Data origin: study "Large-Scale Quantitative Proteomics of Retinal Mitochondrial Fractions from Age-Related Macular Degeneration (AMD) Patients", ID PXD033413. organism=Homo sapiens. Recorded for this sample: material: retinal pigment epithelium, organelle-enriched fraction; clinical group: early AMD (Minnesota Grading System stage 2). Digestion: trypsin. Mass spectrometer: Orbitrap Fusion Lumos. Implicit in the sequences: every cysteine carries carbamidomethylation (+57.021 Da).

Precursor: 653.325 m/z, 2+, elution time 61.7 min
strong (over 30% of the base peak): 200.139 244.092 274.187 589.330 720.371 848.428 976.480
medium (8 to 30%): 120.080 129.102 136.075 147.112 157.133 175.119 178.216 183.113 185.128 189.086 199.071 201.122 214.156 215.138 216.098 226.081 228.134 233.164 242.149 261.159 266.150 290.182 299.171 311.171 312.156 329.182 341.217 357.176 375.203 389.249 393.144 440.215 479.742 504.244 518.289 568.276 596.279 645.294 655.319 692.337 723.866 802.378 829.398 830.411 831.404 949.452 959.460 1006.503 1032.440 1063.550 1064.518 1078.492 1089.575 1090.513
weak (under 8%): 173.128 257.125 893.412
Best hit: ESLQQMAEVTR(+14.02) (0.40); or ESLQQMAE(+14.02)VTR (0.10)
Too few site-determining ions to place the modification firmly.
Peak annotations, taking the likeliest candidate:
189.086,a2
199.071,b2-H2O
290.182,y2
311.171,int. SLQ-H2O
312.156,b3-H2O
329.182,int. SLQ
389.249,y3
440.215,b4-H2O
479.742,y8-H2O++
518.289,y4
568.276,b5-H2O
589.330,y5
720.371,y6
830.411,y7-H2O
831.404,y7-NH3
848.428,y7
959.460,y8-NH3
976.480,y8
1089.575,y9